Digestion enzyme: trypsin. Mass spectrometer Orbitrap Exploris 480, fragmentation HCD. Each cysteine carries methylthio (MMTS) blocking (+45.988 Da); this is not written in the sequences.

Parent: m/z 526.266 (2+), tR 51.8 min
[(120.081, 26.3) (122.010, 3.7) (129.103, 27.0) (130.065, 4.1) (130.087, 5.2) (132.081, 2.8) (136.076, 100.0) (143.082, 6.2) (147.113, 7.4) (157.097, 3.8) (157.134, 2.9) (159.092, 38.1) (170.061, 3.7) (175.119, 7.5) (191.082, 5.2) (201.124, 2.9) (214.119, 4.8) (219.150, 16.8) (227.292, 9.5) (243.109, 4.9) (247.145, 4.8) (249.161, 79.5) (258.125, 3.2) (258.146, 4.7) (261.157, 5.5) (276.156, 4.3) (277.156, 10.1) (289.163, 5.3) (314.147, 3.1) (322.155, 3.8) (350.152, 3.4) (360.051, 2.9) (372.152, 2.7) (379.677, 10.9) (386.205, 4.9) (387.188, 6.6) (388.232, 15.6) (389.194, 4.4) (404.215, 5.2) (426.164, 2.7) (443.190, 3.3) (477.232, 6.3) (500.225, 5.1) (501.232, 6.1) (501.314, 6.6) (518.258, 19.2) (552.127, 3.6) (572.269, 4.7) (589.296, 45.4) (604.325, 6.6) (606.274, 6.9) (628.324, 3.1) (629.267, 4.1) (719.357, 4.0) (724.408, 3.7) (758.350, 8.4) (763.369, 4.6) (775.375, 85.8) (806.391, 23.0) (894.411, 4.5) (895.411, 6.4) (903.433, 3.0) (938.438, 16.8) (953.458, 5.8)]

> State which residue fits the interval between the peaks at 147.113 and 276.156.
The observed gap, 129.043, agrees with the residue mass of glutamate (E), 129.043.

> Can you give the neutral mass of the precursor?
In daltons, 1050.517, from (m/z − 1.00728) × 2.

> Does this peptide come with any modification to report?
Modifications to report: none.

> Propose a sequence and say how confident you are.
LYWANQEK, 0.99

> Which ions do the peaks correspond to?
129.10 [y1-18], 130.09 [y1-17], 136.08 [imm(Y)], 147.11 [y1], 159.09 [imm(W)], 243.11 [internal NQ], 249.16 [a2], 258.13 [internal WA], 258.15 [y2-18], 276.16 [y2], 277.16 [b2], 314.15 [internal ANQ], 322.16 [internal YW-28], 350.15 [internal YW], 372.15 [internal NQE], 379.68 [y6-17^2+], 386.21 [y3-18], 387.19 [y3-17], 404.22 [y3], 443.19 [internal ANQE], 500.23 [internal WANQ], 501.23 [y4-17], 518.26 [y4], 572.27 [y5-17], 589.30 [y5], 775.38 [y6], 938.44 [y7]

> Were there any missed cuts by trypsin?
None present.